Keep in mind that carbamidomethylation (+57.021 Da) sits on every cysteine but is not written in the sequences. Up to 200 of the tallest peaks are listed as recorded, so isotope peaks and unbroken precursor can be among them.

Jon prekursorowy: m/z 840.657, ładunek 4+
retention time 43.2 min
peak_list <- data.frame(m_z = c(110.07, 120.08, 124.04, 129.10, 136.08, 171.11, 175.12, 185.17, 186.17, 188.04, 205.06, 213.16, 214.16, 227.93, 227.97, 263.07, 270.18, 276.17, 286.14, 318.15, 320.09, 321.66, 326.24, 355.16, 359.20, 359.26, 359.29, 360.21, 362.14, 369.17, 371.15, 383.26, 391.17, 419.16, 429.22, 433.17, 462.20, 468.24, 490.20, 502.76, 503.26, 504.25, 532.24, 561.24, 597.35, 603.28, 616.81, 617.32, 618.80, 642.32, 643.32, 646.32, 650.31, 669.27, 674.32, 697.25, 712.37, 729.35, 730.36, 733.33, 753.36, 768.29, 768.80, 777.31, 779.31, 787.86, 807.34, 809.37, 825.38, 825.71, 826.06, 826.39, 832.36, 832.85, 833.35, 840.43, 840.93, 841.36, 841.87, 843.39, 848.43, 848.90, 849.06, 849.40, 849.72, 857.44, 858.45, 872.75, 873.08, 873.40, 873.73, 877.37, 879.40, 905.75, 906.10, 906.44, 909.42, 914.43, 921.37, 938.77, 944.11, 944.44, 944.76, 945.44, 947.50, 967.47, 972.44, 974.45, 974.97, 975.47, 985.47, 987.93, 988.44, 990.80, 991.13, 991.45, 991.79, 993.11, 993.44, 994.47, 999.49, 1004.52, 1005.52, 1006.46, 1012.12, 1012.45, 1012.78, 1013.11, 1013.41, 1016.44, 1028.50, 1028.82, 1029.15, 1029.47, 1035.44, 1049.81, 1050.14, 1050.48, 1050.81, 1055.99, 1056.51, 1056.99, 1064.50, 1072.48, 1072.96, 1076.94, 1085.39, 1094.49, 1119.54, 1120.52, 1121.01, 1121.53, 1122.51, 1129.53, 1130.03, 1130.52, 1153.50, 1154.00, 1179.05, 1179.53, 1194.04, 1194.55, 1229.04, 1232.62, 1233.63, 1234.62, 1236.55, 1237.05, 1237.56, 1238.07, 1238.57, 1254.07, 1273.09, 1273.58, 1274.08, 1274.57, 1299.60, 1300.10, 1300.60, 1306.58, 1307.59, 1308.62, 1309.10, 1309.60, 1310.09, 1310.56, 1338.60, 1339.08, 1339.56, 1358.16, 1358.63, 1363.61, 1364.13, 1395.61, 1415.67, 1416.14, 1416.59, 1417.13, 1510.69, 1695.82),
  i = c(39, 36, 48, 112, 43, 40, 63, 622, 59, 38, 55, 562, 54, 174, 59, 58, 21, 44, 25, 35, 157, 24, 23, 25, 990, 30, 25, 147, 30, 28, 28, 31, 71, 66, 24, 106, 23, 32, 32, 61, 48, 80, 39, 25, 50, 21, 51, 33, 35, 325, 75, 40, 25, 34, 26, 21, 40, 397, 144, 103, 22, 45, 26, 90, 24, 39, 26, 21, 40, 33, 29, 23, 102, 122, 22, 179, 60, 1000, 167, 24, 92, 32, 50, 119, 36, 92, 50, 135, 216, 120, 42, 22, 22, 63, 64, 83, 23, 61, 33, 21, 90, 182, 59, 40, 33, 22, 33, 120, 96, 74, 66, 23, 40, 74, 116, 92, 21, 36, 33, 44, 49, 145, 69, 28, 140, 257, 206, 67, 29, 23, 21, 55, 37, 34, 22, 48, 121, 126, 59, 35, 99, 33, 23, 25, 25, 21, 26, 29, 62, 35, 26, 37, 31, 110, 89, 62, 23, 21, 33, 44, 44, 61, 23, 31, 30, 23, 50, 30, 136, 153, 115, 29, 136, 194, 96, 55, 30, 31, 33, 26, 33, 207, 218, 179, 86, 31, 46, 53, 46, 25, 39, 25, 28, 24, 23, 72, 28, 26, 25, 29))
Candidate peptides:
  IVIGM(ox)DVAASEFYHDGKYDLDFKSPADPSR [confident]
Modifications: oxidation on M5
Elemental formula: C150H223N37O49S
Theoretical neutral mass: 3358.5816 Da
Explained intensity: 58%
Cleavages seen: 23 of 29
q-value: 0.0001
Protein match: phosphopyruvate hydratase (Eno2, G5CAR8)
Precursor neutral mass: 3358.599 Da
Marked peaks:
359.20: y_3
185.17: a_2
213.16: b_2
729.35: y_7
642.32: y_6
1012.45: y_27(3+) M+1
873.08: y_23(3+) M+1
1308.62: y_23(2+)
1012.78: y_27(3+) M+2
1273.58: y_22(2+) M+1
320.09: int(GM(ox)D)
1238.07: y_21(2+) M+1
360.21: y_3 M+1
1004.52: y_9
730.36: y_7 M+1
1012.12: y_27(3+)
1237.56: y_21(2+)
1273.09: y_22(2+)
872.75: y_23(3+)
1050.48: y_28(3+) M+2
1050.14: y_28(3+) M+1
873.40: y_23(3+) M+2
974.45: y_17(2+)
849.40: y_22(3+) M+1
1238.57: y_21(2+) M+2
1129.53: y_19(2+)
433.17: int(IGM(ox)D)
1274.08: y_22(2+) M+2
857.44: y_8
848.43: y_15(2+)
944.11: y_25(3+)
1130.03: y_19(2+) M+1
504.25: y_13(3+)
643.32: y_6 M+1
1005.52: y_9 M+1
419.16: int(GM(ox)DV)
175.12: y_1
905.75: y_24(3+)
1119.54: y_10
1194.55: y_20(2+) M+1
502.76: y_9(2+)
186.17: a_2 M+1
1050.81: y_28(3+) M+3
263.07: int(M(ox)D)
205.06: int(GM(ox))
214.16: b_2 M+1
616.81: y_11(2+)
849.06: y_22(3+)
858.45: y_8 M+1
503.26: y_9(2+) M+1
1049.81: y_28(3+)
276.17: int(FK)
1194.04: y_20(2+)
136.08: Y immonium
873.73: y_23(3+) M+3
825.38: y_21(3+)
171.11: int(IG)
110.07: H immonium
120.08: F immonium
849.72: y_22(3+) M+2
993.11: y_26(3+)
318.15: int(IGM(ox))
1120.52: y_19-H2O(2+)
1055.99: y_18(2+)
1307.59: b_23-NH3(2+)
825.71: y_21(3+) M+1
993.44: y_26(3+) M+1
1300.60: y_23-H2O(2+) M+2
1300.10: y_23-H2O(2+) M+1
1232.62: y_11
383.26: b_4
362.14: int(M(ox)DV)
1299.60: y_23-H2O(2+)
1233.63: y_11 M+1
1695.82: y_15
1121.01: y_19-H2O(2+) M+1
674.32: y_12(2+)
286.14: int(DVA)
1510.69: y_13
1358.16: y_24(2+)
429.22: y_8(2+)
321.66: y_6(2+)
1064.50: b_19(2+)
1229.04: y_21-NH3(2+)
1415.67: y_25(2+)
326.24: b_3
753.36: y_19(3+)
270.18: int(VIG)

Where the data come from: The study's record names Mus musculus and Heterocephalus glaber. Conditions of this sample: extract: in-gel tryptic digest. Enzymatic digestion was performed using trypsin. Peptides were fragmented with HCD and the spectra were recorded on Orbitrap Exploris 480.